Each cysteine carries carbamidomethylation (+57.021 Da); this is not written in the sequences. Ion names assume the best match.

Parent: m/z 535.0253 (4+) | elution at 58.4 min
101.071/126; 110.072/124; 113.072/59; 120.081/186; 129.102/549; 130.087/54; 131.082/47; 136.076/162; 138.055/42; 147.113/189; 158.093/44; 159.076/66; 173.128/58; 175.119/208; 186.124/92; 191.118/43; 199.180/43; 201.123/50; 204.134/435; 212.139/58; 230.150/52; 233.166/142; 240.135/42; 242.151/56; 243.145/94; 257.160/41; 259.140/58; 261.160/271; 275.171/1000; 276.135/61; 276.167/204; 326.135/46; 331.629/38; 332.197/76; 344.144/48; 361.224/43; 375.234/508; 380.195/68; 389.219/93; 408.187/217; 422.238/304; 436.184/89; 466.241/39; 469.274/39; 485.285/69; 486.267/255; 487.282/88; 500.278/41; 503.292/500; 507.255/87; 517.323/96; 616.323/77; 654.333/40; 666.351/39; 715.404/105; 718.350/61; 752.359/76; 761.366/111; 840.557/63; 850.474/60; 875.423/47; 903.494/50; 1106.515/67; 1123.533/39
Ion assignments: imm(Q) at 101.071, a2 at 131.082, y1-NH3 at 158.093, b2 at 159.076, y1 at 175.119, y4-H2O++ at 243.145, y2-NH3 at 259.140, y2 at 276.167, EVD-H2O internal at 326.135, EVD internal at 344.144, y3 at 375.234, b5-H2O at 469.274, y4-H2O at 485.285, y4-NH3 at 486.267, b5 at 487.282, y4 at 503.292, b6 at 616.323, y11++ at 654.333, b7 at 715.404, b14-H2O++ at 752.359, b14++ at 761.366, y15++ at 875.423, y8 at 903.494, b10 at 1106.515
Candidate: ASTKVEVDM(ox)EKAESLQVTR (prob. 99%)
Mods: oxidation on M9; Molecular formula: C88H153N25O34S; Calculated monoisotopic mass: 2136.0732 Da; Mass error: -0.5 ppm; Matched intensity: 36%; Backbone bonds with an ion: 13 of 18; Source protein: Vesicle-fusing ATPase (Nsf, P46460); Organism: Mus musculus; Measured neutral mass: 2136.072 Da; Residues whose order the peaks leave open: A1-S2, T3-K4, M9-E10, A12-S14

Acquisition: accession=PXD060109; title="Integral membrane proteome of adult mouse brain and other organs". organism=Mus musculus. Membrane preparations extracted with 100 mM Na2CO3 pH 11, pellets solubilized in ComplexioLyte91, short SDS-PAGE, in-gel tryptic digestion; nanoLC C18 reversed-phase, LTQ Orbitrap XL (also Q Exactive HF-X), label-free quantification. Conditions of this sample: genotype: wild type; material: forebrain; extract: integral membrane fraction (carbonate-extracted); time: adult. Digest: trypsin.